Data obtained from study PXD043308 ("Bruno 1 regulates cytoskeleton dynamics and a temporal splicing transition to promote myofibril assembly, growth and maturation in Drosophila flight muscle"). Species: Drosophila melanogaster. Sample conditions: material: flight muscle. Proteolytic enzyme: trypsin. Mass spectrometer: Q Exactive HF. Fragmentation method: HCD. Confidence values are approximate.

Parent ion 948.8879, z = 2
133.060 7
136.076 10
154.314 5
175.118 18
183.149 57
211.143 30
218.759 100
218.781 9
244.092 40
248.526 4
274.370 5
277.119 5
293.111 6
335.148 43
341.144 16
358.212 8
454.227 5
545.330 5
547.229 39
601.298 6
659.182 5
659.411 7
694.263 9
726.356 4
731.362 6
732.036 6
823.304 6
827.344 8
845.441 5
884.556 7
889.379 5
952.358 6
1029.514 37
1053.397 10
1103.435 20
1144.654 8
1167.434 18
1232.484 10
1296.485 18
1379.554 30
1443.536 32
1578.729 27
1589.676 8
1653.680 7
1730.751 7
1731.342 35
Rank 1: DQPIFENTEEM[Oxidation]PDC[Carbamidomethyl]R
Certainty: very high
Modified residues: oxidation on M11 and carbamidomethylation on C14; Formula: C77H117N21O31S2; Monoisotopic mass: 1895.7666 Da; Precursor error: -2.8 ppm; Share of listed intensity explained: 46%; Cleavages seen: 11 of 14; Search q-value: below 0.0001; Species: Drosophila melanogaster; Observed mass: 1895.761 Da; Order not fixed by the main ion series: D1-Q2, T8-E9, P12-D13
Fragment annotation: {"y2": 335.148, "b2": 244.092, "y4": 547.229, "y11": 1443.536, "y11-CH4SO": 1379.554, "y9-CH4SO": 1103.435, "y10": 1296.485, "y9": 1167.434, "y1": 175.118, "b3": 341.144, "y8": 1053.397, "y10-CH4SO": 1232.484, "y5": 694.263, "y13-CH4SO": 1589.676, "y13^2": 827.344, "int. PIF": 358.212, "y13": 1653.680, "y6": 823.304, "b5": 601.298, "b4": 454.227}